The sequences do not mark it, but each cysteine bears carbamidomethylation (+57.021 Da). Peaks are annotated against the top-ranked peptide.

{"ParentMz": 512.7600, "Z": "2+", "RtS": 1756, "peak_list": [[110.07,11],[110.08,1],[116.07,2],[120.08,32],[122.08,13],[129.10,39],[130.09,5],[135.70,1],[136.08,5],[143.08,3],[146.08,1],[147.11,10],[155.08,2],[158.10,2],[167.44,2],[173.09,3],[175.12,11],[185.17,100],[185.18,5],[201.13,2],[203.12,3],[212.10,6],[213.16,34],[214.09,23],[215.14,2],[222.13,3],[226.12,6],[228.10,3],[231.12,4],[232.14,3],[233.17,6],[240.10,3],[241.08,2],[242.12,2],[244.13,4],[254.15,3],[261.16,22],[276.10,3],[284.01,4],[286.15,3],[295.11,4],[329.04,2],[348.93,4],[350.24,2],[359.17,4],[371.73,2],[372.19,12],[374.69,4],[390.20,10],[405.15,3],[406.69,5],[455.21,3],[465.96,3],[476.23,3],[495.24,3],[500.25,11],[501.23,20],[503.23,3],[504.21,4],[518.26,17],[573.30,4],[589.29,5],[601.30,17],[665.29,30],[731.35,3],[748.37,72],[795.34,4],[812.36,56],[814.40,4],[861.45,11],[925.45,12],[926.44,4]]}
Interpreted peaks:
* 147.11 = y1
* 261.16 = y2
* 390.20 = y3
* 518.26 = y4
* 665.29 = y5
* 812.36 = y6
* 406.69 = y6++
* 925.45 = y7
* 213.16 = b2
* 129.10 = y1-H2O
* 130.09 = y1-NH3
* 244.13 = y2-NH3
* 372.19 = y3-H2O
* 500.25 = y4-H2O
* 501.23 = y4-NH3
* 601.30 = y5-CH4SO
* 748.37 = y6-CH4SO
* 795.34 = y6-NH3
* 374.69 = y6-CH4SO++
* 861.45 = y7-CH4SO
* 185.17 = a2
* 276.10 = internal M(ox)Q
* 295.11 = internal FM(ox)
* 120.08 = imm. F
Sequences that fit:
#1 VLFM(ox)QENK, 0.99
Modifications: oxidation on M4; Monoisotopic mass: 1023.5059 Da; Precursor error: -0.5 ppm; Explained intensity: 73%; Backbone bonds with an ion: 7 of 7; Measured neutral mass: 1023.505 Da; Order not shown by the fragments: none

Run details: Source organism: Homo sapiens. Note that fragmentation was by HCD.